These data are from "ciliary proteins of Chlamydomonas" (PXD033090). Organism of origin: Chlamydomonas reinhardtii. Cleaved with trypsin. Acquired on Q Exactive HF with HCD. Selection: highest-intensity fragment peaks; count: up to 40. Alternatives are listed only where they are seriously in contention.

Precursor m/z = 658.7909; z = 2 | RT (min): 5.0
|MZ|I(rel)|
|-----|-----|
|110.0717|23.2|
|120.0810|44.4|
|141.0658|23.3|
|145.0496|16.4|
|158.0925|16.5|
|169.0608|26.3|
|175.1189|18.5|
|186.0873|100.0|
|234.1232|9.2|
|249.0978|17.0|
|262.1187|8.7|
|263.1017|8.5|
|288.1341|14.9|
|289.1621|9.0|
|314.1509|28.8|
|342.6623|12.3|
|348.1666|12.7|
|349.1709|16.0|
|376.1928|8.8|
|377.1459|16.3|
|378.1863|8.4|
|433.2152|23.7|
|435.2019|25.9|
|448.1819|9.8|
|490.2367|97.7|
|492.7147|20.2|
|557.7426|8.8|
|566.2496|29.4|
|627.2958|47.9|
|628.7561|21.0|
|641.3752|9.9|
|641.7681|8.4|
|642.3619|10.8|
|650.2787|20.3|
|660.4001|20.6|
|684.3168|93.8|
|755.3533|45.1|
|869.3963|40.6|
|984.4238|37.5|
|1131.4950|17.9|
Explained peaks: 175.12 y1 +R, 289.16 y3 +GG, 376.19 y4 +S, 433.22 y5 +G, 490.24 y6 +G, 627.30 y7 +H, 314.15 y7++, 684.32 y8 +G, 342.66 y8++, 755.35 y9 +A, 869.40 y10 +N, 435.20 y10++, 984.42 y11 +D, 492.71 y11++, 1131.50 y12 +F, 566.25 y12++, 186.09 b2 +AN, 448.18 b4 +FD, 169.06 b2-NH3, 158.09 a2, 650.28 precursor-NH3++, 234.12 int(NF-CO), 262.12 int(NF), 263.10 int(FD), 377.15 int(NFD), 110.07 imm(H), 120.08 imm(F)
Plausible peptides:
#1 ANFDNAGHGGSGGR (prob. 0.99)
PTMs: none
Elemental formula: C52H77N21O20
Calculated mass: 1315.5654 Da
Mass error: +1.4 ppm
Backbone bonds with an ion: 11 of 13
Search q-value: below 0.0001
Observed mass: 1315.567 Da